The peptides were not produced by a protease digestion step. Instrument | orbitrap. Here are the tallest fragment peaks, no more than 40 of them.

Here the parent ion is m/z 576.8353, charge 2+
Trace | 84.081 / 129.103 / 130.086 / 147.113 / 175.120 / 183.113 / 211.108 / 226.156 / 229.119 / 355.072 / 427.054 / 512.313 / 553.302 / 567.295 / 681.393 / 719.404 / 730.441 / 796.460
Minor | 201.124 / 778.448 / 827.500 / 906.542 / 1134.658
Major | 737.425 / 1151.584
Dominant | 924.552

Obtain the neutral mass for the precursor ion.
The value is 1151.656 Da, the product of (m/z − 1.00728) and 2.

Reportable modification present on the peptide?
The answer is no.

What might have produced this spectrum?
EVPPKETPKK (confidence 0.99)

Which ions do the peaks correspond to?
K-NH3 immonium = 84.081, y1-H2O = 129.103, y1-NH3 = 130.086, y1 = 147.113, a2 = 201.124, b2-H2O = 211.108, int PK = 226.156, b2 = 229.119, y9^2+ = 512.313, int PPKET = 553.302, int PKETPK = 681.393, y6 = 730.441, y7 = 827.500, y8-H2O = 906.542, y8 = 924.552

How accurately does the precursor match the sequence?
The calculated m/z comes out at 576.8348, for an error of +0.9 ppm.

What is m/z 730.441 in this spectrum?
m/z 730.441 is identified as y6, representing the last 6 residues (KETPKK), charge 1+.